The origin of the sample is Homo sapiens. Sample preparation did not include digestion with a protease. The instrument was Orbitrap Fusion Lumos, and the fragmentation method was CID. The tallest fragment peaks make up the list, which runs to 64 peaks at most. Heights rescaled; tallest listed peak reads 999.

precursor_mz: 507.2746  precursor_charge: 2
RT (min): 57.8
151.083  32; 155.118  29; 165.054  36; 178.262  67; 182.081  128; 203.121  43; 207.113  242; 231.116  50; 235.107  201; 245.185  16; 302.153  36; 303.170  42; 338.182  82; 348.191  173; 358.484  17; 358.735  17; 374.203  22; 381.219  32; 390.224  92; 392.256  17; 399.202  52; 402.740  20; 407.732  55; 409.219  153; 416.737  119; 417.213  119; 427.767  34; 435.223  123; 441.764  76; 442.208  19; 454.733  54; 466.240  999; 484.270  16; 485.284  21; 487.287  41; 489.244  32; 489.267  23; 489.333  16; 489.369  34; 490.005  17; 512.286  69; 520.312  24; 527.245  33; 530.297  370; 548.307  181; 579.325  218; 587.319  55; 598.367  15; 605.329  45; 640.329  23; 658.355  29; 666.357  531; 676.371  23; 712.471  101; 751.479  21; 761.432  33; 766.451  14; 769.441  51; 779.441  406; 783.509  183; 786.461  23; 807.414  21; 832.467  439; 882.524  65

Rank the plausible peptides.
SFLSIGARY
Match confidence: 0.99

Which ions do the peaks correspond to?
182.081 y1 | 207.113 a2 | 235.107 b2 | 338.182 y2 | 348.191 b3 | 381.219 y7-H2O^2 | 390.224 y7^2 | 407.732 b8-H2O^2 | 409.219 y3 | 416.737 b8^2 | 417.213 b4-H2O | 435.223 b4 | 466.240 y4 | 520.312 a5 | 530.297 b5-H2O | 548.307 b5 | 579.325 y5 | 587.319 b6-H2O | 605.329 b6 | 658.355 b7-H2O | 666.357 y6 | 676.371 b7 | 761.432 y7-H2O | 779.441 y7 | 832.467 b8
Probable second peptide in the scan: VMAPRTLLL, 2+, precursor 507.31. Ions: 231.116 b2 | 245.185 y2 | 302.153 b3 | 712.471 y6 | 769.441 b7 | 783.509 y7 | 882.524 b8